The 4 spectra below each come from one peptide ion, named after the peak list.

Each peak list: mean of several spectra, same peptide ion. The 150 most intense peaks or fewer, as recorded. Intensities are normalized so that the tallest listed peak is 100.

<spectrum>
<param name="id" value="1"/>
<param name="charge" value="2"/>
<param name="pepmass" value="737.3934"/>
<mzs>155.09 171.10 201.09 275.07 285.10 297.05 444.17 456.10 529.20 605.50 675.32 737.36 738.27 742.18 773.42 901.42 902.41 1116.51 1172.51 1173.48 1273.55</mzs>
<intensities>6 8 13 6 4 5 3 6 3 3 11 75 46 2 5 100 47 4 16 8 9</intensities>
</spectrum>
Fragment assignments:
mz,ion
275.07,y2 +KK
675.32,y6
901.42,y8 +PE
1172.51,y11 +GDV
1273.55,y12 +T
201.09,b2 +IS
444.17,y4-17
285.10,b3-17
456.10,b5-18
902.41,y8 13C
1173.48,y11 13C
Possible identities:
1) ISTGDVPETIEGKK (fairly confident, 90%)
Modified residues: none
Calculated monoisotopic mass: 1472.7722 Da
Intensity explained: 59%

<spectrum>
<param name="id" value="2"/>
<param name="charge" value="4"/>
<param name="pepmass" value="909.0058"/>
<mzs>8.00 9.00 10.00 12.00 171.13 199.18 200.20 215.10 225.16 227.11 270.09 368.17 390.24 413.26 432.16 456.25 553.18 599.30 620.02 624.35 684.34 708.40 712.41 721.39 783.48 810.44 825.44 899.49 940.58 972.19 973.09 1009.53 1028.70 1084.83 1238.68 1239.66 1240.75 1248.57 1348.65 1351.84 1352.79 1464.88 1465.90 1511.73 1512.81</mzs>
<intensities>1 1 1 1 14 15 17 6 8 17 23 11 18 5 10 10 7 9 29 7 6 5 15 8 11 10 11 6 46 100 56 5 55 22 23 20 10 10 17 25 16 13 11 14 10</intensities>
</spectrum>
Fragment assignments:
mz,ion
390.24,y4
553.18,y5 +Y
624.35,y11(2+)
1348.65,y12 +T
1511.73,y13 +Y
972.19,y18(2+)
1028.70,y19(2+) +L
171.13,b2 +IG
270.09,b3 +V
599.30,b6 +IES
712.41,b7 +L
825.44,b8 +L
413.26,b8(2+)
1238.68,b12
620.02,b12(2+)
1351.84,b13 +I
1464.88,b14 +L
721.39,y7-17
684.34,a7
1239.66,b12 13C
1352.79,b13 13C
1465.90,b14 13C
1512.81,y13 13C
Possible identities:
1) IGVIESLLAKVDILILGGGM[+15.9949]IYTFYKAQGYSVGK (fairly confident, 90%)
Modified residues: oxidation on M20
Calculated monoisotopic mass: 3631.9939 Da
Intensity explained: 62%

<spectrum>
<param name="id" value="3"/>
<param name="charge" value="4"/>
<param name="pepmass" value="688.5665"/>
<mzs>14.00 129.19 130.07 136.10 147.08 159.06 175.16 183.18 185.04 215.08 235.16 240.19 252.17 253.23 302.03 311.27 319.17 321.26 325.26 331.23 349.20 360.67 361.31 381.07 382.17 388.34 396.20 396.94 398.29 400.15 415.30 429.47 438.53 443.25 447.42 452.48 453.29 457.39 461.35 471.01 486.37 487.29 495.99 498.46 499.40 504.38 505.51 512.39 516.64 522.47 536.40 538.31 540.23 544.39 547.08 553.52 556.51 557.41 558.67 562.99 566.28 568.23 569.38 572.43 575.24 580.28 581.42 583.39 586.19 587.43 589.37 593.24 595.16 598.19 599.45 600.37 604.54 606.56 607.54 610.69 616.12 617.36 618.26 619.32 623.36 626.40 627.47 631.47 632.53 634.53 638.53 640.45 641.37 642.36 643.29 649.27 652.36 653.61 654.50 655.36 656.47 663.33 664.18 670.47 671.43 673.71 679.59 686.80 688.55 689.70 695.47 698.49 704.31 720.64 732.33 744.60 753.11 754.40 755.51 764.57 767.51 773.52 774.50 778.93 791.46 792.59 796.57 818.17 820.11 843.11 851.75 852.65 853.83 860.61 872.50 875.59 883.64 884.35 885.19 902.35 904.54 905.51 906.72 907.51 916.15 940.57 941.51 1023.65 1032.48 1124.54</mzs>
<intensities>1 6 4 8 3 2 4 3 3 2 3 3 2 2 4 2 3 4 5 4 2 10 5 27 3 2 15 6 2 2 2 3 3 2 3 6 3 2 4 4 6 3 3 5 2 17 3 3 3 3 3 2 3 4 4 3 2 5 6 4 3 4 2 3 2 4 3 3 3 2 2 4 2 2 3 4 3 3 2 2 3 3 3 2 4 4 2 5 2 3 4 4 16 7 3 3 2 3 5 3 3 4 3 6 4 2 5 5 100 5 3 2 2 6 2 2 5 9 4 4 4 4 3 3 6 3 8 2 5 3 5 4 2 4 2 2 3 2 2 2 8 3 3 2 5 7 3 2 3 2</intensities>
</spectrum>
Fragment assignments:
mz,ion
175.16,y1 +R
319.17,y3 +GS
504.38,y6 +GGA
641.37,y7 +H
754.40,y8 +L
940.57,y9 +W
638.53,y12(2+) +STM[+15.9949]
695.47,y13(2+) +N
753.11,y14(2+) +D
796.57,y15(2+) +S
860.61,y16(2+) +Q
235.16,b2 +HP
349.20,b3 +N
360.67,b6(2+) +HYA
791.46,b7 +A
396.20,b7(2+)
904.54,b8 +L
623.36,y7-18
331.23,b3-18
136.10,immonium Y
505.51,y6 13C
642.36,y7 13C
755.51,y8 13C
792.59,b7 13C
905.51,b8 13C
941.51,y9 13C
Possible identities:
1) HPNHYAALQQSDNSTM[+15.9949]WLHGGAGSR (confident, 98%)
Modified residues: oxidation on M16
Calculated monoisotopic mass: 2750.2368 Da
Intensity explained: 24%

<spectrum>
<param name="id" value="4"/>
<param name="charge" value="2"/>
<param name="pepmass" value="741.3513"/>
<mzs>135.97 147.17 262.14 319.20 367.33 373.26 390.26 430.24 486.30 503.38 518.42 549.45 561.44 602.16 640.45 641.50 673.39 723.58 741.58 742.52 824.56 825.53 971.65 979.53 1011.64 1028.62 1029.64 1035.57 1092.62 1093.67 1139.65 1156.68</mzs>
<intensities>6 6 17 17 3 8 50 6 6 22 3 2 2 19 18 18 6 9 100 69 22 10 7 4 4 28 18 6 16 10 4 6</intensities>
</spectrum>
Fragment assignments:
mz,ion
319.20,y3 +SGR
503.38,y5 +IA
640.45,y6 +H
1035.57,y9 +FM[+15.9949]T
518.42,y9(2+)
1092.62,y10 +G
262.14,b2 +FN
979.53,b8
486.30,y5-17
430.24,b4-17
373.26,b3-17 or y4-17
390.26,y4 or b3
1093.67,y10 13C
Possible identities:
1) FNQGFM[+15.9949]THIASGR (confident, 99%)
Modified residues: oxidation on M6
Calculated monoisotopic mass: 1480.6881 Da
Intensity explained: 35%

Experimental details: The sample is from Zea mays. For these spectra the fragmentation method was HCD. Fragments were measured at unit resolution, so match them within 0.5 m/z.